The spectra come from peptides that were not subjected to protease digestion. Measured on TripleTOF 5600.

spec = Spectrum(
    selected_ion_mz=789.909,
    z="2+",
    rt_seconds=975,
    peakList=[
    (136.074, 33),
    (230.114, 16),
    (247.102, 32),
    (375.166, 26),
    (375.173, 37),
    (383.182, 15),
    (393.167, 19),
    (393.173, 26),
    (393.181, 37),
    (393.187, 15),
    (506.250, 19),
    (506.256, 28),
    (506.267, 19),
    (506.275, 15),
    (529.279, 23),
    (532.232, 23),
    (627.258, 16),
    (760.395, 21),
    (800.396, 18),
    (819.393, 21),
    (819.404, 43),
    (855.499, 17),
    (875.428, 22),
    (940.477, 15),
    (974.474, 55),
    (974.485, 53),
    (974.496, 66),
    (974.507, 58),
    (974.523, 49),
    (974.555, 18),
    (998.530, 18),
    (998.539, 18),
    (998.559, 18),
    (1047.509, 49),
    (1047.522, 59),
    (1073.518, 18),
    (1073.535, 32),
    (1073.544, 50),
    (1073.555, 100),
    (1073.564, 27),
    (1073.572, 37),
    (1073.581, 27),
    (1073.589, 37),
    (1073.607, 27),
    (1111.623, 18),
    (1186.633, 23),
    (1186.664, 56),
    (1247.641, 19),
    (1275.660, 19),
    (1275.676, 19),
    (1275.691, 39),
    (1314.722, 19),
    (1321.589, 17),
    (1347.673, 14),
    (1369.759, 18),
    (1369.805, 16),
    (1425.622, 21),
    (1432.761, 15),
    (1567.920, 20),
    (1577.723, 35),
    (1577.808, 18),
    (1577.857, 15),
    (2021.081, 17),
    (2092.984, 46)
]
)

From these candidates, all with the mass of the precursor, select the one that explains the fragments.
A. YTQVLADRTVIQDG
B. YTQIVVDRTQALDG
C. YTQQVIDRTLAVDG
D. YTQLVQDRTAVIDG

Answer: B, YTQIVVDRTQALDG. b and y ions matched: 4 for A, 11 for B, 3 for C and 7 for D.

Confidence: 99%
Fragment ions: 136.074 is imm(Y) | 247.102 is b2-18 | 375.166 is b3-18 | 375.173 is y4 | 393.173 is b3 | 506.256 is b4 | 760.395 is y7 | 819.404 is b7 | 875.428 is y8 | 974.485 is y9 | 1073.555 is y10 | 1186.633 is y11 | 1275.676 is b11 | 1314.722 is y12